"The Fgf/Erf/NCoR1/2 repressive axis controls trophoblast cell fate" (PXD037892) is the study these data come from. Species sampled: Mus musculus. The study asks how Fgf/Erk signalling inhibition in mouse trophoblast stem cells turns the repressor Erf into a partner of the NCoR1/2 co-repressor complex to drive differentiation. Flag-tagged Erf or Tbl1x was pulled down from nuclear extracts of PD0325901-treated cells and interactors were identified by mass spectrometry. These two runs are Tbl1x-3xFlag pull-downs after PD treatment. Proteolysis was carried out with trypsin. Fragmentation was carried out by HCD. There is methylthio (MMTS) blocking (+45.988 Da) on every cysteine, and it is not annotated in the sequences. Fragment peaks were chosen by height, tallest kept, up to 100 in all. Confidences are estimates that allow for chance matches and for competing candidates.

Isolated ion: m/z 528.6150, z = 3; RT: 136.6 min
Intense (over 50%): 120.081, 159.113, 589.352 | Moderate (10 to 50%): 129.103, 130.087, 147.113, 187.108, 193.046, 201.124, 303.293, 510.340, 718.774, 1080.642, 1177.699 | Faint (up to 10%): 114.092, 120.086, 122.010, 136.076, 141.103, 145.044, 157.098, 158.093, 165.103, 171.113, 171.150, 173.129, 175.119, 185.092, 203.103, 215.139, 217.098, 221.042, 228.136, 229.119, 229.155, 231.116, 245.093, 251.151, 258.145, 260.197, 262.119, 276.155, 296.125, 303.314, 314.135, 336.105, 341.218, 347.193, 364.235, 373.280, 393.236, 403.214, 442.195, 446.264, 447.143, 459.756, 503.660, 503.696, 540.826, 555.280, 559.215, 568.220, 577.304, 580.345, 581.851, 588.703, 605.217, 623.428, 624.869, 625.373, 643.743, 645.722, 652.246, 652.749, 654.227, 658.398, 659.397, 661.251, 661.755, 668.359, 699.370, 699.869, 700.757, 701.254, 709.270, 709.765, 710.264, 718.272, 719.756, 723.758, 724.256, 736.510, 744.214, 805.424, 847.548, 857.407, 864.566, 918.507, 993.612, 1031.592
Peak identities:
147.113 y1
260.197 y2
373.280 y3
510.340 y4
623.428 y5
736.510 y6
864.566 y7
993.612 y8
1080.642 y9
540.826 y9²⁺
1177.699 y10
589.352 y10²⁺
624.869 y11²⁺
699.370 y12²⁺
187.108 b2
336.105 b3
129.103 y1-H2O
130.087 y1-NH3
847.548 y7-NH3
580.345 y10-H2O²⁺
159.113 a2
157.098 int PS-CO
185.092 int PS
193.046 int CA-CO
221.042 int CA
251.151 int LH
296.125 int PSE-H2O
314.135 int PSE
364.235 int LLH
442.195 int PSEQ
555.280 int PSEQL
668.359 int PSEQLL
625.373 y11²⁺ 13C
699.869 y12²⁺ 13C
Top candidate: SVCAPSEQLLHLIK
P(correct): 99%
Monoisotopic mass: 1582.8211 Da; Precursor error: +1.3 ppm; Neutral mass: 1582.823 Da; Cleavage: one end was not made by the enzyme